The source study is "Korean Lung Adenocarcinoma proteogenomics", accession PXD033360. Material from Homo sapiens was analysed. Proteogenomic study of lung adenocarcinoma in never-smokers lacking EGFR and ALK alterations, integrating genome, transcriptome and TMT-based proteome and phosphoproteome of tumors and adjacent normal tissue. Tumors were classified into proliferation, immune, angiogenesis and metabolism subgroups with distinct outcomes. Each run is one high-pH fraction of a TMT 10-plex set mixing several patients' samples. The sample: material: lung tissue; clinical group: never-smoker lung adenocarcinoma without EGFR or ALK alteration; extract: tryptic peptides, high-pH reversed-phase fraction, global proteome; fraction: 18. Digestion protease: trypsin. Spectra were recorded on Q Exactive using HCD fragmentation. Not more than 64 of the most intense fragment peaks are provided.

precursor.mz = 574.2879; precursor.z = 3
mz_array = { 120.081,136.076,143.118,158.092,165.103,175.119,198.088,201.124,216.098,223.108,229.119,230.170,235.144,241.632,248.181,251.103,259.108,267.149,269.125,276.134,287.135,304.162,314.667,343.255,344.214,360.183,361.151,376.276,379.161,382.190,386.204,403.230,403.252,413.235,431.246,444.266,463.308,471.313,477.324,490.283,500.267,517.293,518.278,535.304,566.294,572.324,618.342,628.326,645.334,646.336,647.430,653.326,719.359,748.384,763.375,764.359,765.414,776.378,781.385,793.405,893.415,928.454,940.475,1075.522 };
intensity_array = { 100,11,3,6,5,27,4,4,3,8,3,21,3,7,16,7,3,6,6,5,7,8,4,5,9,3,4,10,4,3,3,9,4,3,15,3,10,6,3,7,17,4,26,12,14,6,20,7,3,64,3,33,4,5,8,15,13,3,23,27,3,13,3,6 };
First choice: [+229.1629]-NSSQFFQSYVER
Confidence in the match: confident
Modifications: a TMT 6/10/11-plex tag on the N-terminus
Formula: C74[13C]4H114N19[15N]O24
Calculated mass: 1719.8419 Da
Mass error: -0.0 ppm
Matched intensity: 81%
Cleavages seen: 11 of 11
Protein match: Cytoskeleton-associated protein 5 (CKAP5, Q14008)
Residues: 1871-1882
Organism: Homo sapiens
Precursor neutral mass: 1719.842 Da
Assigned peaks:
175.119,y1
304.162,y2
403.230,y3
566.294,y4
653.326,y5
781.385,y6
928.454,y7
1075.522,y8
344.214,b1
431.246,b2
518.278,b3
646.336,b4
793.405,b5
940.475,b6
158.092,y1-17
287.135,y2-17
386.204,y3-17
763.375,y6-18
764.359,y6-17
382.190,y6-18^2
413.235,b2-18
500.267,b3-18
628.326,b4-18
776.378,b5-17
403.252,a2
490.283,a3
618.342,a4
765.414,a5
198.088,int(SQ-18)
201.124,int(VE-28)
216.098,int(SQ)
223.108,int(SY-28)
229.119,int(VE)
251.103,int(SY)
276.134,int(QF)
361.151,int(QSY-18)
379.161,int(QSY)
120.081,F immonium
136.076,Y immonium
230.170,tag ion